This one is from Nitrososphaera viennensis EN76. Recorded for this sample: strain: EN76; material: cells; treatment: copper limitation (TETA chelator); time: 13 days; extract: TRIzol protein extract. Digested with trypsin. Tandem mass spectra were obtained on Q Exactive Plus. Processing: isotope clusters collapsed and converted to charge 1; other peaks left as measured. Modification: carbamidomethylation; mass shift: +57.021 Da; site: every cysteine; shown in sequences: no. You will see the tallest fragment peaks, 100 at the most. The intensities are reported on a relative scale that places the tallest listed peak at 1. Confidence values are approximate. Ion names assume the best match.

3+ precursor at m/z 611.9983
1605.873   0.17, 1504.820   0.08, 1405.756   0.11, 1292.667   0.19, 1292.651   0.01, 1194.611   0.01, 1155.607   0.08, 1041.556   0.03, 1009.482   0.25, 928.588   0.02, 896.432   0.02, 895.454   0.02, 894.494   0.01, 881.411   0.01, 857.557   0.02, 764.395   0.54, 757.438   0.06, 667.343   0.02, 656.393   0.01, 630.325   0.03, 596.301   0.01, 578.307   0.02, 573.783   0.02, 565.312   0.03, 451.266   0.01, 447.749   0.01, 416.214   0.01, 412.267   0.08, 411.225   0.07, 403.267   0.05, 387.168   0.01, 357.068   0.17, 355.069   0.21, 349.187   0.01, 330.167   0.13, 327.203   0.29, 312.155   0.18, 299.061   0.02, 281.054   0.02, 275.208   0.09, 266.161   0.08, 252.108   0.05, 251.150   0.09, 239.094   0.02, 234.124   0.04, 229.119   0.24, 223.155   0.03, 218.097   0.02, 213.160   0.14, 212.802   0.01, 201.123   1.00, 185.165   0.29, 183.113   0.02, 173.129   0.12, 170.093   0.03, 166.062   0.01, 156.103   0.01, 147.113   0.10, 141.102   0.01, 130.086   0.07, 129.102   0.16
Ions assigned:
147.113: y1
275.208: y2
412.267: y3
656.393: y5
757.438: y6
894.494: y7
447.749: y7++
1041.556: y8
1155.607: y9
578.307: y9++
1292.667: y10
1405.756: y11
1504.820: y12
1605.873: y13
229.119: b2
330.167: b3
129.102: y1-H2O
130.086: y1-NH3
312.155: b3-H2O
411.225: b4-H2O
201.123: a2
185.165: int VI-CO
213.160: int VI
223.155: int IH-CO
251.150: int IH
252.108: int HN
266.161: int HK
451.266: int TVIH
First choice: DLTVIHNFHTMIHKK
Match confidence: 99%
Alternative assignments: nothing close
Mods: none
Molecular formula: C83H132N24O21S
Cleavages seen: 12 of 14
Protein's organism: Nitrososphaera viennensis
Measured neutral mass: 1832.973 Da
Residues whose order the peaks leave open: D1-L2, M11-I12